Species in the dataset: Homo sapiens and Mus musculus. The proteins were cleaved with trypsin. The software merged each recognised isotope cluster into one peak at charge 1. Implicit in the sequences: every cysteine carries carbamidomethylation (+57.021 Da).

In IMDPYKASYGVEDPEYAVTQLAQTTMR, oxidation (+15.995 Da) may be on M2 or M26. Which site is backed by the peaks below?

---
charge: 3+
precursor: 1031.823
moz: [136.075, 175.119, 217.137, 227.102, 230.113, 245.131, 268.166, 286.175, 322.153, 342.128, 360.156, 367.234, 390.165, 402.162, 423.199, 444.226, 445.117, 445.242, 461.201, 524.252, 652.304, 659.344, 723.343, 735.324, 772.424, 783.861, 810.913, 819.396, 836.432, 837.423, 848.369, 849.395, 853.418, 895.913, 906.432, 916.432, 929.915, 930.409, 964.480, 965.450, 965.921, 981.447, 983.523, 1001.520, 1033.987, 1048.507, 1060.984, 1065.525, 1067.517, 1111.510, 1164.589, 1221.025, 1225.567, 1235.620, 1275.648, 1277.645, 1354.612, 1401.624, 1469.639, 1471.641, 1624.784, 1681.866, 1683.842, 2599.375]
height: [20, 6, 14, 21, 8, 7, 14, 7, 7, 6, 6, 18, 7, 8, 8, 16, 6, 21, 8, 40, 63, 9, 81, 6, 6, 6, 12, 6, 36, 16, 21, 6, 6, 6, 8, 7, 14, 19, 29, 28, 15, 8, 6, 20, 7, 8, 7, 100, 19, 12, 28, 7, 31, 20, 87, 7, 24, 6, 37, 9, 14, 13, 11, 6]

M26 is the modified position, so the peptide reads IMDPYKASYGVEDPEYAVTQLAQTTM[+15.9949]R. y5 at 652.304, y6 at 723.343 and y9 at 1065.525 can be matched with the modification on M26, but not with it on M2.

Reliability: 99%
Peak labels:
- y9, 1065.525
- y6, 723.343
- y5, 652.304
- y4, 524.252
- b13, 1469.639
- y7, 836.432
- b11, 1225.567
- y8, 964.480
- b17 2+, 965.450
- y10, 1164.589
- b12, 1354.612
- int PE, 227.102
- b15 2+, 848.369
- immonium Y, 136.075
- y11, 1235.620
- b16 2+ isotope, 930.409
- b16 2+, 929.915
- y14, 1624.784
- a2, 217.137
- y6-CH4SO, 659.344
- y3, 423.199
- b8, 906.432
- int TQ, 230.113
- y9-NH3, 1048.507
- int PEYA, 461.201
- y2, 322.153
- b2, 245.131
- int PEY, 390.165
- b7, 819.396
- b3, 360.156
- b13 2+, 735.324
- int EDP, 342.128
- b14 2+, 783.861
- y1, 175.119
- y7-CH4SO, 772.424